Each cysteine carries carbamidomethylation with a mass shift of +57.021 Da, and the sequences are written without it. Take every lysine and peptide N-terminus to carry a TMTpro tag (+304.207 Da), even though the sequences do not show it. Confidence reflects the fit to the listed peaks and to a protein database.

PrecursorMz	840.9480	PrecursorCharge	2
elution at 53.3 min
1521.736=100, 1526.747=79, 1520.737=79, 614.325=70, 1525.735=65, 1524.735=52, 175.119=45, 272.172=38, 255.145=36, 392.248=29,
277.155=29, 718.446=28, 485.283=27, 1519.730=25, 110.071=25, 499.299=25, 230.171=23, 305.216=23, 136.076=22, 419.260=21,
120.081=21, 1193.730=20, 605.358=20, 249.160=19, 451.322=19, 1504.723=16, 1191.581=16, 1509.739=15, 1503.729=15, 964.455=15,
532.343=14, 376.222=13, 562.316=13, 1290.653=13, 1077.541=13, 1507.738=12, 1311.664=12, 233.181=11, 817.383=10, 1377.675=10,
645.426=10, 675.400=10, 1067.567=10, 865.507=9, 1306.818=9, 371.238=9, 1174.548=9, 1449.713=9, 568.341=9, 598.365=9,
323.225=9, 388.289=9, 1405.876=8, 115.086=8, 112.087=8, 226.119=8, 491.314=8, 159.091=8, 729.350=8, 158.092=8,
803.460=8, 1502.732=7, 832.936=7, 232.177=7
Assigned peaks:
175.119: y1 +R
272.172: y2 +P
371.238: y3 +V
485.283: y4 +N
614.325: y5 +E
729.350: y6 +D
392.248: b1 +S
491.314: b2 +V
605.358: b3 +N
718.446: b4 +L
865.507: b5 +F
1067.567: b7 +SD
158.092: y1-17
255.145: y2-17
112.087: imm(R-17)
120.081: imm(F)
305.216: intact tag
Sequences that fit:
1. SVNLFSDENVPR (0.99)
Modified residues: only the fixed ones | Chemical formula: C67[13C]7H118N18[15N]2O24 | Monoisotopic mass: 1679.8803 Da | Matched intensity: 29% | Bond coverage: 11 of 11 | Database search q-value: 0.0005 | Organism: Homo sapiens | Specificity: one end was not made by the enzyme

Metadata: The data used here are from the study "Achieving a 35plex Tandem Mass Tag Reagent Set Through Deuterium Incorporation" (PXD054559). The sample originates from Homo sapiens. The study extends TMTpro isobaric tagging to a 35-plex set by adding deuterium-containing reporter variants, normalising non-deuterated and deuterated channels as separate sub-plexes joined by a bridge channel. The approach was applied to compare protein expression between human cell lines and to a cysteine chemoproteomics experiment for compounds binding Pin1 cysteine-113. Experimental condition: material: cells. Protease used: trypsin. How were the ions fragmented? By HCD.